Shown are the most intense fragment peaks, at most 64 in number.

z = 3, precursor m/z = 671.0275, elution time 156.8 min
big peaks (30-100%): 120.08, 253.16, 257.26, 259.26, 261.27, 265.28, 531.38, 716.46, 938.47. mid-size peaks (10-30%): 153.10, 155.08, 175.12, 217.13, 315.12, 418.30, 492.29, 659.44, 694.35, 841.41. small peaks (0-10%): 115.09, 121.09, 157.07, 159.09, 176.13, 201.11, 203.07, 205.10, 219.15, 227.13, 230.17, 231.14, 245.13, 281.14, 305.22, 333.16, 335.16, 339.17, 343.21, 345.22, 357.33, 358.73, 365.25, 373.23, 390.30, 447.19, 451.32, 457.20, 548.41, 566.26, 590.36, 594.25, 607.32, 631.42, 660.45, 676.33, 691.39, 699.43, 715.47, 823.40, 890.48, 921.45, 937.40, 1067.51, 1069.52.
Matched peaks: 120.08 (imm F), 121.09 (imm F 13C), 155.08 (int GP), 175.12 (y1), 345.22 (y3), 390.30 (a1), 418.30 (b1), 492.29 (y4), 531.38 (b2), 594.25 (int PFSDF), 607.32 (y5), 659.44 (b3), 676.33 (y6-H2O), 694.35 (y6), 699.43 (b4-NH3), 716.46 (b4), 823.40 (y7-H2O), 841.41 (y7), 921.45 (y8-NH3), 938.47 (y8), 1067.51 (y9)
Proposed peptides: {"[+304.2071]-ILQGPMEPFSDFVAR": 0.95}
Modifications: a TMTpro tag on the N-terminus; Precursor mass error: +1.9 ppm

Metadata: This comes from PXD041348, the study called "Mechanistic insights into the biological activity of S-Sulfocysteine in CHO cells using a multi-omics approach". Taxonomy: Cricetulus griseus. Cell pellets lysed in RIPA, reduced/alkylated, on-bead trypsin digestion (KingFisher), TMTpro 16plex labeling, mixed, high-pH reversed-phase fractionation; nanoLC on Aurora C18 column with timsTOF Pro in DDA-PASEF positive mode. The sample: run type: fraction series; strain: CHO-K1 GS; material: cells; extract: tryptic peptides, high pH reversed-phase fraction; fraction: fraction 3. Proteolysis was carried out with trypsin. Mass spectrometer: timsTOF Pro.